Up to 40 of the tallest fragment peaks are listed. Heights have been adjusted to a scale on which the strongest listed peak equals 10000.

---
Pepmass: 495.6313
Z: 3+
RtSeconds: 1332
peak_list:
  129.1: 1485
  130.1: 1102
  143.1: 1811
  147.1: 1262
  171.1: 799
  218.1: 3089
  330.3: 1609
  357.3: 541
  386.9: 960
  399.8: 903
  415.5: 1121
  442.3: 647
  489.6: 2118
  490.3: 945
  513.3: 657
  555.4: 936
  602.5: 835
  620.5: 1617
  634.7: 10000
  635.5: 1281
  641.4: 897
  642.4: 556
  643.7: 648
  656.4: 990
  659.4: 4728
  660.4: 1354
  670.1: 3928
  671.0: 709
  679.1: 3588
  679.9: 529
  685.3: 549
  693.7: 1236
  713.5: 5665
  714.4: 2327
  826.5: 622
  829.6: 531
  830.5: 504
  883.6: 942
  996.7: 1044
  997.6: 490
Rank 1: LAALSKEIAVAVGSR
Estimated confidence: uncertain, 45%
Not ruled out: DIQGLETIKRAIK - outside chance, 5%
Different peptides fit this precursor.
Neutral mass: 1483.872 Da
Peak assignments (first sequence): b7 at 713.5; y7 at 659.4; b7 isotope at 714.4; y7++ at 330.3; y7 isotope at 660.4; b10 at 996.7; b14++ at 656.4; y8++ at 386.9; y7-H2O at 641.4; y9-H2O++ at 442.3; b8 at 826.5; b7++ at 357.3; b10 isotope at 997.6

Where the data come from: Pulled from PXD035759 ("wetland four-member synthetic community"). Sample details: organism: Ruminiclostridium cellulolyticum + Desulfovibrio vulgaris + Methanospirillum hungatei + Methanosaeta concilii; strain: H10 + Hildenborough + JF-1 + GP6; material: cells (quad-culture cell pellet); medium: modified VM medium with 10 g/L cellulose. Digest: trypsin. Acquisition: HCD on LTQ Orbitrap Elite. Expect fragment mass errors of up to 0.5 m/z.